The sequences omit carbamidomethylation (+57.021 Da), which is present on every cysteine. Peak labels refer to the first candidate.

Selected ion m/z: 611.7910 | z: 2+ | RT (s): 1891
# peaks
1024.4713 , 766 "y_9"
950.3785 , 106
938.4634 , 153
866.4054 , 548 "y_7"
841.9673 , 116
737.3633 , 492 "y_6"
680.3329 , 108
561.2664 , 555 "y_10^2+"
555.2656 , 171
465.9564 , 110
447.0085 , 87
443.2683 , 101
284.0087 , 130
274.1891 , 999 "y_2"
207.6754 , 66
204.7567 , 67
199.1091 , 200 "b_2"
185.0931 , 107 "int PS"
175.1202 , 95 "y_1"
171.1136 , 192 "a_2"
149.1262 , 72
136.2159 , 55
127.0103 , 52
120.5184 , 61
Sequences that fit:
1. TPSAEGYQDVR, probability 0.99
Mods: none
Formula: C51H79N15O20
Calculated mass: 1221.5626 Da
Mass error: +4.0 ppm
Matched intensity: 73%
Source protein: Actin-binding LIM protein 1 (ABLIM1, O14639)
Position in protein: 433-443
Organism: Homo sapiens
Measured neutral mass: 1221.567 Da
Order not fixed by the main ion series: S3-A4, G6-D9

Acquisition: Sample origin: Homo sapiens. Note that fragmentation was by HCD.